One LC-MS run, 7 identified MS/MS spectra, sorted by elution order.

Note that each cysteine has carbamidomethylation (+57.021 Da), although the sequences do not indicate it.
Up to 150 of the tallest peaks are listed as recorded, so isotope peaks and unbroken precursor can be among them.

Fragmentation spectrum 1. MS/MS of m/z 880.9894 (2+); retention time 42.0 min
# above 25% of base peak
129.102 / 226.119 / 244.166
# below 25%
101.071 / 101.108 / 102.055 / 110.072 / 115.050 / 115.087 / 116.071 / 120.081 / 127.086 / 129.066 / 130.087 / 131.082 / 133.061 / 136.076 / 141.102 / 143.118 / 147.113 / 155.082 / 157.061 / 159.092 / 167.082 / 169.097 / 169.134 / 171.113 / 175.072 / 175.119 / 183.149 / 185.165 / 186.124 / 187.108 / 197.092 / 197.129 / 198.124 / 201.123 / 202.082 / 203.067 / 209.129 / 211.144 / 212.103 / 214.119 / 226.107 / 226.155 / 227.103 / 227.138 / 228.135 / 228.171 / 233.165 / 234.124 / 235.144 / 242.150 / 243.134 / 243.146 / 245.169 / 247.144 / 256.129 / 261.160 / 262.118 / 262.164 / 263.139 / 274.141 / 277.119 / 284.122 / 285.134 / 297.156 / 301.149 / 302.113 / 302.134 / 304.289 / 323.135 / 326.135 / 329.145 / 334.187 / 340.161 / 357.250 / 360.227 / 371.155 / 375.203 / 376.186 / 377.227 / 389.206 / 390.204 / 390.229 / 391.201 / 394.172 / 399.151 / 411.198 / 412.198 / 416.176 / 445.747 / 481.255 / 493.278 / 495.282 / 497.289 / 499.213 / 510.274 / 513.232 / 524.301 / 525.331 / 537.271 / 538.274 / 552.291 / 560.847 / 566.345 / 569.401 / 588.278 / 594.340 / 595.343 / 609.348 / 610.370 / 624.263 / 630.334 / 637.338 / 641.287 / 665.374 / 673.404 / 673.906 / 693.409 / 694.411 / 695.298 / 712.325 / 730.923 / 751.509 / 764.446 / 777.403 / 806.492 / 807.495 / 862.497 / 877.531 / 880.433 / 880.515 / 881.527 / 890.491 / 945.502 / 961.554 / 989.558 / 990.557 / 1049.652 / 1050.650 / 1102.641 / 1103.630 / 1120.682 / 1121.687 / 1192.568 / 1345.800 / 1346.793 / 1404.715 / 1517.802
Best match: SDVNPQAPVHFLVIPK
Probability correct: 99%
Backbone bonds with an ion: 10 of 15
Identified fragments: {"101.071": "immonium Q", "101.108": "immonium K", "110.072": "immonium H", "120.081": "immonium F", "129.102": "y1-18", "130.087": "y1-17", "147.113": "y1", "175.072": "a2", "203.067": "b2", "226.155": "y2-18", "227.138": "y2-17", "244.166": "y2", "245.169": "y2 M+1", "274.141": "a3", "284.122": "b3-18", "297.156": "internal-PQA", "302.134": "b3", "329.145": "internal-DVN", "334.187": "internal-PVH", "340.161": "internal-NPQ", "357.250": "y3", "360.227": "internal-FLV", "399.151": "b4-17", "411.198": "internal-NPQA", "416.176": "b4", "481.255": "internal-PVHF", "493.278": "internal-PQAPV", "497.289": "internal-VHFL", "513.232": "b5", "525.331": "y9(2+)", "560.847": "y10(2+)", "569.401": "y5", "588.278": "b11-17(2+)", "594.340": "internal-PVHFL", "595.343": "internal-PVHFL M+1", "624.263": "b6-17", "630.334": "internal-PQAPVH", "641.287": "b6", "673.404": "y12(2+)", "673.906": "y12(2+) M+1", "693.409": "internal-PVHFLV", "694.411": "internal-PVHFLV M+1", "695.298": "b7-17", "712.325": "b7", "1049.652": "y9", "1050.650": "y9 M+1", "1120.682": "y10", "1121.687": "y10 M+1", "1192.568": "b11", "1345.800": "y12", "1346.793": "y12 M+1", "1404.715": "b13", "1517.802": "b14"}

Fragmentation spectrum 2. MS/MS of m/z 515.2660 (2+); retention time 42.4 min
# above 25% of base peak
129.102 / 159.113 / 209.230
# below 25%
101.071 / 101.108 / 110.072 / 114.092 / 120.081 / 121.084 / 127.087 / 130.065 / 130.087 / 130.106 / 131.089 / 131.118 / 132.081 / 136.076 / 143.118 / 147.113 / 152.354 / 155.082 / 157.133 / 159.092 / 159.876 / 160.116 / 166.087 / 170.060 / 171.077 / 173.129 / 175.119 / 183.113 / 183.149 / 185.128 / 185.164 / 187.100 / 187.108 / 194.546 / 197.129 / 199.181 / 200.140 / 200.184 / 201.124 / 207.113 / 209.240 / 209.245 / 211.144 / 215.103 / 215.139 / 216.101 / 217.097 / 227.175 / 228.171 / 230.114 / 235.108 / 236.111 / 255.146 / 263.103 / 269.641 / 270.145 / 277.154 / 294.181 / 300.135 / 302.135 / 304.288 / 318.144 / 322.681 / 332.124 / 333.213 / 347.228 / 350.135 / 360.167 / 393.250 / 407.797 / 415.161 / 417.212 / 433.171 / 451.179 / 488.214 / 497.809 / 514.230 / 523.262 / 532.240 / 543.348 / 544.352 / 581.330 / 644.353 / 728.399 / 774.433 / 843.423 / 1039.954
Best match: SVDFSTVKF
Probability correct: 98%
Backbone bonds with an ion: 6 of 8
Identified fragments: {"101.108": "immonium K", "120.081": "immonium F", "121.084": "immonium F M+1", "159.113": "a2", "160.116": "a2 M+1", "166.087": "y1", "173.129": "internal-TV-28", "183.113": "internal-TV-18", "187.108": "b2", "201.124": "internal-TV", "207.113": "internal-FS-28", "215.103": "internal-VD", "217.097": "internal-FS-18", "228.171": "internal-VK", "235.108": "internal-FS", "236.111": "internal-FS M+1", "263.103": "internal-DF", "277.154": "y2-17", "294.181": "y2", "302.135": "b3", "332.124": "internal-DFS-18", "350.135": "internal-DFS", "393.250": "y3", "581.330": "y5", "728.399": "y6", "843.423": "y7"}

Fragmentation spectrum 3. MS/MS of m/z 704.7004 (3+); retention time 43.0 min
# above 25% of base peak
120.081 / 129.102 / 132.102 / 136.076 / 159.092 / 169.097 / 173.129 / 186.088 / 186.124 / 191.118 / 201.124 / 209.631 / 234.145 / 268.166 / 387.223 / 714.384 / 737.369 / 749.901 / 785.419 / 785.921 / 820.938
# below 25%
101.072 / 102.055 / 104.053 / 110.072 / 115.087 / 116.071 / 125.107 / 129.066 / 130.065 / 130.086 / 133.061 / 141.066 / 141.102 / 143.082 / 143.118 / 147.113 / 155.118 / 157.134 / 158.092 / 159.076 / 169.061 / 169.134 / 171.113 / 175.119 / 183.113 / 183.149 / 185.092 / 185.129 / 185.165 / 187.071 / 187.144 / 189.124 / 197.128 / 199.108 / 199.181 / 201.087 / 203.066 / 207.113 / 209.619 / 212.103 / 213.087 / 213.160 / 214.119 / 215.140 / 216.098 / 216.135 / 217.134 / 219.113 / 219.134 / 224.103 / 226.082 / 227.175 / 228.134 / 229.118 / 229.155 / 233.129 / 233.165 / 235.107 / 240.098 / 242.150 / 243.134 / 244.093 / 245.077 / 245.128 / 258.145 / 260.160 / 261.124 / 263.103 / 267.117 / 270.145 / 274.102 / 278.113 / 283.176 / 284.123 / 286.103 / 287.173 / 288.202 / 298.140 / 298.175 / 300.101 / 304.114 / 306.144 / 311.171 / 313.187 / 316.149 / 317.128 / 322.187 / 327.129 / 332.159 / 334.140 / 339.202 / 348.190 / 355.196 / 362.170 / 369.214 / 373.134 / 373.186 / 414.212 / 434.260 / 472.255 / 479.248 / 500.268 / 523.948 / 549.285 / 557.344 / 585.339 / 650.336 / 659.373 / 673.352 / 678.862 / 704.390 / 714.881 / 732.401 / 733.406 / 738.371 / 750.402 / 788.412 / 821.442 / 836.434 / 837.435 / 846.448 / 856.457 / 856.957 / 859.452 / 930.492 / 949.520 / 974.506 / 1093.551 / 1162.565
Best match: LSDATGKLNFDLVSTDSLSK with an M+1 precursor
Probability correct: 90%
Backbone bonds with an ion: 11 of 19
Identified fragments: {"120.081": "immonium F", "129.102": "y1-18", "130.086": "y1-17", "147.113": "y1", "173.129": "a2", "183.113": "b2-18", "201.124": "b2", "216.135": "y2-18", "234.145": "y2", "274.102": "internal-SDA", "286.103": "internal-STD-18", "287.173": "internal-TGK", "298.140": "b3-18", "304.114": "internal-STD", "316.149": "b3", "434.260": "y4", "549.285": "y5", "650.336": "y6", "673.352": "b7", "678.862": "b13-18(2+)", "737.369": "y7", "738.371": "y7 M+1", "836.434": "y8", "837.435": "y8 M+1", "949.520": "y9", "1162.565": "b11"}

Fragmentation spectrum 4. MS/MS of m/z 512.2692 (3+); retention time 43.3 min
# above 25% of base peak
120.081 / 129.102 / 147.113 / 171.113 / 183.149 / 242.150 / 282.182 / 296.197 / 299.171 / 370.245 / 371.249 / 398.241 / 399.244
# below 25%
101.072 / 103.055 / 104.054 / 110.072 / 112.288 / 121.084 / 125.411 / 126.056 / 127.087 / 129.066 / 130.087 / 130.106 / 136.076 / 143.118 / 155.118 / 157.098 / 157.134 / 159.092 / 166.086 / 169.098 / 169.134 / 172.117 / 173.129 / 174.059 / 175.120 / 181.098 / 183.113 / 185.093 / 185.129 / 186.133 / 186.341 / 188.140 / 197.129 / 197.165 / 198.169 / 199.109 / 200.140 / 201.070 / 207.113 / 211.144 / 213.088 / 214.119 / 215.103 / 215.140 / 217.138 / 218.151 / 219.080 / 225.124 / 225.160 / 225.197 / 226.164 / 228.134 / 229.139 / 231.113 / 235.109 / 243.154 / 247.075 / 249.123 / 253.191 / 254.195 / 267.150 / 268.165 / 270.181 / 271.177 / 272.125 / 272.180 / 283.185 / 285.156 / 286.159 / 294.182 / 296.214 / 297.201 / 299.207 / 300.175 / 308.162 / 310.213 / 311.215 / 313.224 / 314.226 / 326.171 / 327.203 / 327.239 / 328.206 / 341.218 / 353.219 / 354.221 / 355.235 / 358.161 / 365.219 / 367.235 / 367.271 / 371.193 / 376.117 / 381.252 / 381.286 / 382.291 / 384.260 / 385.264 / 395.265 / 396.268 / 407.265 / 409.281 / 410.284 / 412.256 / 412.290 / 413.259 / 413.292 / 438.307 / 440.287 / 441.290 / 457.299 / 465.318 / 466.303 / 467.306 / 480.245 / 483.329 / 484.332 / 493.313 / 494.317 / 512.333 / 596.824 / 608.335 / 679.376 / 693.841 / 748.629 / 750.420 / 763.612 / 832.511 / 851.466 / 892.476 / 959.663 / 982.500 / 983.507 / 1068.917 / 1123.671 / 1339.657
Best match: AGVDPLMTAAKDFAK
Probability correct: 99%
Backbone bonds with an ion: 12 of 14
Identified fragments: {"101.072": "a2", "104.054": "immonium M", "120.081": "immonium F", "121.084": "immonium F M+1", "129.066": "b2", "129.102": "y1-18", "130.087": "y1-17", "130.106": "y1-18 M+1", "147.113": "y1", "183.113": "y3(2+)", "200.140": "a3", "218.151": "y2", "228.134": "b3", "229.139": "b3 M+1", "365.219": "y3", "480.245": "y4", "596.824": "y11(2+)", "608.335": "y5", "679.376": "y6", "750.420": "y7", "851.466": "y8", "982.500": "y9", "983.507": "y9 M+1"}

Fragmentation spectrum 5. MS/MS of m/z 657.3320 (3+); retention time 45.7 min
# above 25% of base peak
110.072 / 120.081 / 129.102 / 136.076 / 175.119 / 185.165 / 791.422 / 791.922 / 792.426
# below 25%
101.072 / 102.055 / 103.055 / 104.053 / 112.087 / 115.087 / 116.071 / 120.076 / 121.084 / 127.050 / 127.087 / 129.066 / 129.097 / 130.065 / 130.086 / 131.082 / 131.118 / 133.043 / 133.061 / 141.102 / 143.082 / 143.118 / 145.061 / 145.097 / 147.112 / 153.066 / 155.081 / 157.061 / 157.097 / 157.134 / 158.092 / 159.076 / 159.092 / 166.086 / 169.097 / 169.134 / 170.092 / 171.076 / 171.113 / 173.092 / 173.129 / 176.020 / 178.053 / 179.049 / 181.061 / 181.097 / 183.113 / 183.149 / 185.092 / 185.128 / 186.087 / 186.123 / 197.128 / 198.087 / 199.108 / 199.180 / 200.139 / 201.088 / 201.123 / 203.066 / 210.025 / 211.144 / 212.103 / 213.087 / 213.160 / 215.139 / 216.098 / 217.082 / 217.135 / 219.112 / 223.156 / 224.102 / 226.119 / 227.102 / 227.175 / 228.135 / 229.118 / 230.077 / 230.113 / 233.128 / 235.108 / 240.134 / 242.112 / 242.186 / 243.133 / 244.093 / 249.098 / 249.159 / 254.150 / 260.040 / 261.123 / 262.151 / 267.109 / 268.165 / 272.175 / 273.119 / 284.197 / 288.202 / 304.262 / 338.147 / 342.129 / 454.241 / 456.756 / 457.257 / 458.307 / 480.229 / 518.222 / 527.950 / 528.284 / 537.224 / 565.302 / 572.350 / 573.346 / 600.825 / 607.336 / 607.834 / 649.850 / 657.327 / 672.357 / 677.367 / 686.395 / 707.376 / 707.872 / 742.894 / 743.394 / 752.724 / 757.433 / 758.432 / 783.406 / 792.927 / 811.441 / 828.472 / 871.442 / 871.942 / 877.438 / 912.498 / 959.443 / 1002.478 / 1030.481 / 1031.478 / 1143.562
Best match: GSAGDPAAEANQLVDELRR with an M+1 precursor
Probability correct: 99%
Backbone bonds with an ion: 9 of 18
Identified fragments: {"101.072": "immonium Q", "102.055": "immonium E", "112.087": "immonium R-17", "127.050": "b2-18", "145.061": "b2", "158.092": "y1-17", "175.119": "y1", "198.087": "b3-18", "216.098": "b3", "273.119": "b4", "573.346": "y4", "607.336": "y10(2+)", "607.834": "y10(2+) M+1", "707.376": "y12(2+)", "707.872": "y12(2+) M+1", "742.894": "y13(2+)", "743.394": "y13(2+) M+1", "791.422": "y14(2+)", "791.922": "y14(2+) M+1", "792.426": "y14(2+) M+2", "792.927": "y14(2+) M+3", "877.438": "y16(2+)"}

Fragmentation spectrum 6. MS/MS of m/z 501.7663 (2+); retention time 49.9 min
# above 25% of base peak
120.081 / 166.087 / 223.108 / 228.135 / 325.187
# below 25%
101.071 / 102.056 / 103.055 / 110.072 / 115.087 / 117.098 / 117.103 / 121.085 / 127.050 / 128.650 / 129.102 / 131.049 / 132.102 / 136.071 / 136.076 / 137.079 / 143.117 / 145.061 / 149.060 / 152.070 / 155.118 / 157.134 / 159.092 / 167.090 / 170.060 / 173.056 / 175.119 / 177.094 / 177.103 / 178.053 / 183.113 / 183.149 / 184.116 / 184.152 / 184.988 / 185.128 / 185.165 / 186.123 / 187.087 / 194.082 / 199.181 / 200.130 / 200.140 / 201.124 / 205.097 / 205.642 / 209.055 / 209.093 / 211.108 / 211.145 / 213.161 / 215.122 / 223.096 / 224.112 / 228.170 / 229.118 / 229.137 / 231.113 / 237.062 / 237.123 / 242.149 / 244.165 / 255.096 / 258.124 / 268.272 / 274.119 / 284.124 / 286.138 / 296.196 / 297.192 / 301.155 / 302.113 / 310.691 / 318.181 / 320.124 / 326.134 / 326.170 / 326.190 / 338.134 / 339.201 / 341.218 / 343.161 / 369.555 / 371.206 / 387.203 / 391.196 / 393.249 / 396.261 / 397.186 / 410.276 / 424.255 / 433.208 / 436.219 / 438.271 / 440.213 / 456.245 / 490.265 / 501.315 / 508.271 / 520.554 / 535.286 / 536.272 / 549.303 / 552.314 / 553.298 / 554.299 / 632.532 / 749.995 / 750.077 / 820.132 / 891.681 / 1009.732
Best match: VQPLNIDGF
Probability correct: 99%
Backbone bonds with an ion: 7 of 8
Identified fragments: {"101.071": "immonium Q", "120.081": "immonium F", "121.085": "immonium F M+1", "145.061": "internal-DG-28", "166.087": "y1", "167.090": "y1 M+1", "173.056": "internal-DG", "183.149": "internal-PL-28", "184.152": "internal-PL-28 M+1", "200.140": "a2", "201.124": "internal-ID-28", "205.097": "y2-18", "211.108": "b2-17", "211.145": "internal-PL", "223.108": "y2", "224.112": "y2 M+1", "228.135": "b2", "229.118": "internal-ID", "229.137": "b2 M+1", "286.138": "internal-IDG", "297.192": "a3", "320.124": "y3-18", "325.187": "b3", "326.190": "b3 M+1", "338.134": "y3", "339.201": "internal-QPL", "341.218": "internal-LNI", "343.161": "internal-NID", "410.276": "a4", "433.208": "y4-18", "438.271": "b4", "456.245": "internal-LNID", "535.286": "b5-17", "552.314": "b5", "553.298": "internal-PLNID", "554.299": "internal-PLNID M+1"}

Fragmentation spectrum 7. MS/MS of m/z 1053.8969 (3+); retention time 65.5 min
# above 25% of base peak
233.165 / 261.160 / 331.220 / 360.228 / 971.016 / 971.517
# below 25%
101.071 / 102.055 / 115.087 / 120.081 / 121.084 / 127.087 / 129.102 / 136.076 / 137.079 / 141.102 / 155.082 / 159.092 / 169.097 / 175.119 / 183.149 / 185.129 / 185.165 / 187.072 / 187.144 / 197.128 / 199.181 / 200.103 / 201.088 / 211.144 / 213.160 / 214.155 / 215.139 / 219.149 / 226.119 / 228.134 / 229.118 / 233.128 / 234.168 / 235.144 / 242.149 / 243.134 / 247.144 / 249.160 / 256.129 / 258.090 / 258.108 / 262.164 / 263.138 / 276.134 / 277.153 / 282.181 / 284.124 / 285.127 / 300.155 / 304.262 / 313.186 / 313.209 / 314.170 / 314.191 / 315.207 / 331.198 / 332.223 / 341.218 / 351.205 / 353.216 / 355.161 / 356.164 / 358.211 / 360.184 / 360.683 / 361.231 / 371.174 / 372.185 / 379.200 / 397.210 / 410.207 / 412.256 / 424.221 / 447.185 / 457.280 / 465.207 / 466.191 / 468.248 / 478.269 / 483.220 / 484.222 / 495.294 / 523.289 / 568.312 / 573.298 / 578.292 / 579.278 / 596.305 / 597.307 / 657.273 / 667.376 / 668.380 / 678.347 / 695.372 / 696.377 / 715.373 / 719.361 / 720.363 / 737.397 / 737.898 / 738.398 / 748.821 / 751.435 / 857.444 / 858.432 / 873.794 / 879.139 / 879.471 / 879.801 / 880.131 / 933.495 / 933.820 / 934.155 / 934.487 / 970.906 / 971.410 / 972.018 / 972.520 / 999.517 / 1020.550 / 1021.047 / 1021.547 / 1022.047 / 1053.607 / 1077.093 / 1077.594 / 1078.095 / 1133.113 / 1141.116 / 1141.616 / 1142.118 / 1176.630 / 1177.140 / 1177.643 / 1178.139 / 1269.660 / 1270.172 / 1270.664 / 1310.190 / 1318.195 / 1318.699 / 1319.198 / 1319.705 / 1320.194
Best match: IFVYPGEAQLVPALADLVASVIGDCLDRR with an M+2 precursor
Probability correct: 90%
Backbone bonds with an ion: 13 of 28
Species: Macrostomum lignano
Identified fragments: {"101.071": "immonium Q", "102.055": "immonium E", "120.081": "immonium F", "121.084": "immonium F M+1", "127.087": "internal-PG-28", "136.076": "immonium Y", "137.079": "immonium Y M+1", "141.102": "internal-PA-28", "155.082": "internal-PG", "169.097": "internal-PA", "175.119": "y1", "185.129": "internal-AL", "185.165": "internal-LV-28", "187.072": "internal-GE", "197.128": "internal-VP", "200.103": "internal-AQ", "201.088": "internal-EA", "213.160": "internal-LV", "214.155": "internal-QL-28", "219.149": "internal-FV-28", "229.118": "internal-DL", "233.165": "a2", "234.168": "a2 M+1", "235.144": "internal-VY-28", "242.149": "internal-QL", "247.144": "internal-FV", "258.108": "internal-GEA", "261.160": "b2", "262.164": "b2 M+1", "263.138": "internal-VY", "282.181": "internal-PAL", "284.124": "internal-PGE", "285.127": "internal-PGE M+1", "300.155": "internal-LAD", "313.186": "internal-AQL", "313.209": "y2-18", "314.191": "internal-AQL M+1", "331.220": "y2", "332.223": "y2 M+1", "341.218": "internal-QLV", "353.216": "internal-PALA", "355.161": "internal-PGEA", "356.164": "internal-PGEA M+1", "360.184": "y5(2+)", "360.228": "b3", "360.683": "y5(2+) M+1", "361.231": "b3 M+1", "410.207": "internal-FVY", "412.256": "internal-AQLV", "447.185": "internal-YPGE", "468.248": "internal-PALAD", "483.220": "internal-PGEAQ", "484.222": "internal-PGEAQ M+1", "495.294": "a4", "523.289": "b4", "596.305": "internal-PGEAQL", "597.307": "internal-PGEAQL M+1", "719.361": "y5", "720.363": "y5 M+1", "737.397": "y13(2+)", "737.898": "y13(2+) M+1", "738.398": "y13(2+) M+2", "971.016": "y18(2+)", "971.517": "y18(2+) M+1", "972.018": "y18(2+) M+2", "972.520": "y18(2+) M+3", "1020.550": "y19(2+)", "1021.047": "y19(2+) M+1", "1021.547": "y19(2+) M+2", "1022.047": "y19(2+) M+3", "1077.093": "y20(2+)", "1077.594": "y20(2+) M+1", "1078.095": "y20(2+) M+2", "1141.116": "y21(2+)", "1141.616": "y21(2+) M+1", "1142.118": "y21(2+) M+2", "1176.630": "y22(2+)", "1177.140": "y22(2+) M+1", "1177.643": "y22(2+) M+2", "1178.139": "y22(2+) M+3", "1269.660": "y24(2+)", "1270.172": "y24(2+) M+1", "1270.664": "y24(2+) M+2", "1318.195": "y25(2+)", "1318.699": "y25(2+) M+1", "1319.198": "y25(2+) M+2", "1319.705": "y25(2+) M+3"}

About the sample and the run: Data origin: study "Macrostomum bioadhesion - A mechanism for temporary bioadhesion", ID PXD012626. Sample organism: Macrostomum lignano. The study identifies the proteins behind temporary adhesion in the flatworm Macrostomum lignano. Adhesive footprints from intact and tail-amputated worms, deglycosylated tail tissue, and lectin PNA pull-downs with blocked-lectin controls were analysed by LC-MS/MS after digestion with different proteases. Experimental condition: strain: DV1. Proteins were subjected to digestion with trypsin. Mass spectrometer: Q Exactive. Fragmentation method: HCD.